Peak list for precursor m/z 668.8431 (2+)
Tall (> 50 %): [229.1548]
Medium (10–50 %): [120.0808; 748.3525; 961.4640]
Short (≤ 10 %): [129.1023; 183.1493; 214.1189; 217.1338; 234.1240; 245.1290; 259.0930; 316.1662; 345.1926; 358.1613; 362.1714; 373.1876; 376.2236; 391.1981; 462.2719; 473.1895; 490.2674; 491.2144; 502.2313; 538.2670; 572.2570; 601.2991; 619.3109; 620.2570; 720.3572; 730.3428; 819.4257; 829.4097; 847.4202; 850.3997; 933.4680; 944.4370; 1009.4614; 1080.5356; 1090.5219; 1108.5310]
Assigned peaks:
- 229.1548: y2
- 748.3525: b6
- 120.0808: imm(F)
- 961.4640: b8
- 847.4202: b7
- 1108.5310: b9
- 376.2236: y3
- 944.4370: b8-NH3
- 490.2674: b4
- 473.1895: int DVEE
- 619.3109: b5
- 391.1981: b3
- 730.3428: b6-H2O
- 1080.5356: a9
- 373.1876: b3-H2O
- 462.2719: a4
- 819.4257: a7
- 214.1189: int VN
- 358.1613: int VEE
- 720.3572: a6
- 259.0930: int EE
- 362.1714: int FDV
- 933.4680: a8
- 245.1290: int FP
- 217.1338: int FP-CO
- 1090.5219: b9-H2O
- 601.2991: b5-H2O
- 829.4097: b7-H2O
- 491.2144: int FDVE
Candidates, best first:
  KFDVEEVNFPL	99%
Molecular formula: C63H93N13O19
Backbone bonds with an ion: 7 of 10
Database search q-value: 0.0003
Source protein: Sodium/potassium-transporting ATPase subunit alpha (eat-6, Q27461)
Protein positions: 543-553
Species: Caenorhabditis elegans
Order not shown by the fragments: K1-D3, P10-L11

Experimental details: The sample was sourced from Caenorhabditis elegans. Proteins were subjected to digestion with chymotrypsin.